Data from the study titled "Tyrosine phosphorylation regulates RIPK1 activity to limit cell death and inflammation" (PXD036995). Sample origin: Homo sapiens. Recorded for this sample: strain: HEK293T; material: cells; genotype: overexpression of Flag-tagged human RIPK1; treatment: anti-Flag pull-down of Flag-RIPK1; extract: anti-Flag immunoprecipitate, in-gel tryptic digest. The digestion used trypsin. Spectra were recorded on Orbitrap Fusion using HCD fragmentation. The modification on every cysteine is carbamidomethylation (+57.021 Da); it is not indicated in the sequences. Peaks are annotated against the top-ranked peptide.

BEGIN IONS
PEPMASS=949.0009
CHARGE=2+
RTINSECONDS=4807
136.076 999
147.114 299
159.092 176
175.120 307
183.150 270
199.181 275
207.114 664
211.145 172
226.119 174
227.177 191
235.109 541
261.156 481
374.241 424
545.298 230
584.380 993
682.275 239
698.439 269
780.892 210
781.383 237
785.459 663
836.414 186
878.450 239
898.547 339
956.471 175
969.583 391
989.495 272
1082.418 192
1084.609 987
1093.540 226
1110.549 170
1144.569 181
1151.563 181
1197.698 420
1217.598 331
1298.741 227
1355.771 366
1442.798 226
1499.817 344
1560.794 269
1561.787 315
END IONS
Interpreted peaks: 147.114 (y1) | 261.156 (y2) | 374.241 (y3) | 584.380 (y5) | 785.459 (y7) | 898.547 (y8) | 969.583 (y9) | 1084.609 (y10) | 1197.698 (y11) | 1298.741 (y12) | 1355.771 (y13) | 1442.798 (y14) | 1499.817 (y15) | 235.109 (b2) | 207.114 (a2) | 183.150 (internal PI-CO) | 199.181 (internal IL-CO) | 211.145 (internal PI) | 227.177 (internal IL) | 136.076 (Y immonium)
Suggested sequence: SFYGSGTIDALSNPILNK (prob. 99%)
Mods: none
Formula: C85H133N21O28
Theoretical neutral mass: 1895.9629 Da
Error: +12.8 ppm
Intensity explained: 67%
Species: Homo sapiens